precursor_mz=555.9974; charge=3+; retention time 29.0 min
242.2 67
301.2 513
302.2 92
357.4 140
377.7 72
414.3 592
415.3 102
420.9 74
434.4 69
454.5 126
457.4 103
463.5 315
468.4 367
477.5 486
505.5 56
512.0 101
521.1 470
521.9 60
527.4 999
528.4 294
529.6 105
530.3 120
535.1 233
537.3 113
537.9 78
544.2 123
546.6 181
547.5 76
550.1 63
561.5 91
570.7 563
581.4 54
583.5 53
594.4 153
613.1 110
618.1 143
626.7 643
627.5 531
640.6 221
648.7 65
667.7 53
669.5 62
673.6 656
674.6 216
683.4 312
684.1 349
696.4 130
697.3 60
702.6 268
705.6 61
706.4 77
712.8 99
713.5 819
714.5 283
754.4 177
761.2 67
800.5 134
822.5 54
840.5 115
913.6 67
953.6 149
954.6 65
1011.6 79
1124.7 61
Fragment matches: 242.2 is b2 | 301.2 is y3 | 357.4 is y7++ | 414.3 is y4 | 415.3 is y4 M+1 | 420.9 is b8++ | 457.4 is y9++ | 468.4 is b4 or b9-H2O++ | 477.5 is b9++ | 512.0 is b10-H2O++ | 521.1 is b10++ | 527.4 is y5 | 528.4 is y5 M+1 | 550.1 is parent-H2O+++ | 561.5 is b11-H2O++ | 570.7 is b11++ | 581.4 is b5 | 618.1 is b12-H2O++ | 626.7 is b12++ or y6 | 648.7 is y13++ | 683.4 is b13++ | 696.4 is b6 | 697.3 is b6 M+1 | 712.8 is y14++ | 713.5 is y7 | 714.5 is y7 M+1 | 822.5 is b8-H2O | 840.5 is b8 | 913.6 is y9 | 953.6 is b9 | 954.6 is b9 M+1
Peptide call: LKEPIDGSISVIIPGK 0.99
Modified residues: none
Calculated monoisotopic mass: 1664.9713 Da
Intensity explained: 61%
Backbone bonds with an ion: 11 of 15
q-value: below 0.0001
Measured neutral mass: 1664.970 Da

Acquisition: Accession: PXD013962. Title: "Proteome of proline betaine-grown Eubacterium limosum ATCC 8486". Sample from Eubacterium limosum. The sample: strain: ATCC 8486; material: cells; medium: defined medium with 50 mM proline betaine; treatment: growth substrate proline betaine. Protein digestion was performed with trypsin. Instrument | Orbitrap Fusion. The fragment scans are low resolution (about ±0.5 m/z).